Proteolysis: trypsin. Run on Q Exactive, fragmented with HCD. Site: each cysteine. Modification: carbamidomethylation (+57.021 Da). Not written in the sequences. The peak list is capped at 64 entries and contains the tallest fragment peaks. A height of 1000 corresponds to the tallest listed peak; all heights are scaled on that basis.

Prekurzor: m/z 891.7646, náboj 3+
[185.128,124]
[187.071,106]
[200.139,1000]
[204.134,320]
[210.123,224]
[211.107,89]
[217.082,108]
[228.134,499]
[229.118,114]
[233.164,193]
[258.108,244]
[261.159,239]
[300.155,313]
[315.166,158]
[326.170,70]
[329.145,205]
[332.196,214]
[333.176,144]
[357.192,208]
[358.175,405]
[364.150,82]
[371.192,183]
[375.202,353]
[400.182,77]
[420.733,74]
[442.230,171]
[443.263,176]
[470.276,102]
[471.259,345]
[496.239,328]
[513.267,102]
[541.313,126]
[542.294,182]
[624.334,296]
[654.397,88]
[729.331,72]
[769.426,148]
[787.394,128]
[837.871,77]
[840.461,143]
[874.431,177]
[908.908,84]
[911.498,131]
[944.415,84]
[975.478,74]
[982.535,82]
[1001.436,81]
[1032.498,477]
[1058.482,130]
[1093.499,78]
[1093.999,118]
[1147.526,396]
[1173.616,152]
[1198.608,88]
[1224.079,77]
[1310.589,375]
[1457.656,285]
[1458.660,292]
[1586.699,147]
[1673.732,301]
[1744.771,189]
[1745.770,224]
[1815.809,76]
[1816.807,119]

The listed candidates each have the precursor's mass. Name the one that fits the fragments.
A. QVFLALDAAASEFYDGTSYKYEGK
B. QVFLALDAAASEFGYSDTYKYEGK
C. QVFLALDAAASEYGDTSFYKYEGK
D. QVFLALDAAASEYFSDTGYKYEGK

A; QVFLALDAAASEFYDGTSYKYEGK. Series b and y, matched ions: 20 for A, 16 for B, 15 for C and 16 for D.

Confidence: almost certain, 99%
Interpreted peaks: a2 (200.14), b2 (228.13), y9 (1032.50), b3-NH3 (358.18), y10 (1147.53), y11 (1310.59), b3 (375.20), b4-NH3 (471.26), y4 (496.24), y2 (204.13), internal-ALD (300.16), y14 (1673.73), y5 (624.33), y12+i (1458.66), y12 (1457.66), internal-DAA (258.11), internal-FL (261.16), b2-H2O (210.12), y15+i (1745.77), internal-FLA (332.20), b3-H2O (357.19), internal-DAAA (329.15), internal-FL-CO (233.16), y15 (1744.77), internal-ALDA (371.19), b5-NH3 (542.29), y7 (874.43), y3-H2O (315.17), b7-H2O (769.43), y13 (1586.70), y3 (333.18), b8-H2O (840.46), b9-H2O (911.50), y6 (787.39), b5-H2O (541.31), internal-LA (185.13), y16+i (1816.81), y20^2+i (1094.00), internal-LD (229.12), internal-SE (217.08), internal-DA (187.07), b4-H2O (470.28), b2-NH3 (211.11), b6-H2O (654.40), b12-H2O (1198.61), b10-H2O (982.54), internal-SEF (364.15), y18^2 (1001.44), y20^2 (1093.50), y16 (1815.81), y8 (975.48), y12^2 (729.33)